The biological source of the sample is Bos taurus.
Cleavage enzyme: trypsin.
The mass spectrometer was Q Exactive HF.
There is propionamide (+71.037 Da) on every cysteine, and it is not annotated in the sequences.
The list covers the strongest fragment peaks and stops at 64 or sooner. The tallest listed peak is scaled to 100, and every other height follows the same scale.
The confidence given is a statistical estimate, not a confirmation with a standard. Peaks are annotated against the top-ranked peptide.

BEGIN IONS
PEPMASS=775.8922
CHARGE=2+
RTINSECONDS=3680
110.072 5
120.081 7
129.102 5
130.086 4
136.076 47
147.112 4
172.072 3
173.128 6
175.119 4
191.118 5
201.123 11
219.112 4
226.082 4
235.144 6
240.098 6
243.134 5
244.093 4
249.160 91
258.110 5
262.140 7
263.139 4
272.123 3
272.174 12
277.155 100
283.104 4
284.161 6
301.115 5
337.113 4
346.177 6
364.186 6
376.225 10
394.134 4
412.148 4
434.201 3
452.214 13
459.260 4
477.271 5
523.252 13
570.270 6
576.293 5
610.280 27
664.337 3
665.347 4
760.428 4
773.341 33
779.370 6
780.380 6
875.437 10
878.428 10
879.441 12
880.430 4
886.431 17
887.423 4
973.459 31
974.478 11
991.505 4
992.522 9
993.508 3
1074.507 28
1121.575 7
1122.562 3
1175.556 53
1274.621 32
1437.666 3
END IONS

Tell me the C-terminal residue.
Lysine, i.e. K.

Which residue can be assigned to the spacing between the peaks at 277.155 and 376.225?
With a residue mass of 99.068, valine (V) matches the gap of 99.070.

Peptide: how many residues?
Length: 13 residues.

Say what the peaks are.
y1 +K 147.112
y2 +D 262.140
y3 +W(+3.99) 452.214
y4 +A 523.252
y5 +S 610.280
y6 +Y 773.341
y7 +L 886.431
y8 +S 973.459
y9 +T 1074.507
y10 +T 1175.556
y11 +V 1274.621
y12 +Y 1437.666
b2 +LY 277.155
b3 +V 376.225
b4 +T 477.271
b6 +TS 665.347
y1-H2O 129.102
y1-NH3 130.086
y3-H2O 434.201
b4-H2O 459.260
b7-H2O 760.428
a2 249.160
int. VT-CO 173.128
int. VT 201.123
int. YV-CO 235.144
int. YV 263.139
int. YVT-H2O 346.177
int. YVT 364.186
immonium Y 136.076

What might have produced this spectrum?
LYVTTSLYSAW(+3.99)DK, probable, 90%

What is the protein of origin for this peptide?
Methanethiol oxidase (SELENBP1, Q2KJ32), residues 399 to 411.

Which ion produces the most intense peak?
Ion b2 is the peak at m/z 277.155: the first 2 residues (LY), charge 1+.

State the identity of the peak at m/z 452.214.
Assignment for m/z 452.214: y3, i.e. the last 3 residues (WDK), charge 1+.

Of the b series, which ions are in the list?
b2, b3, b4 and b6.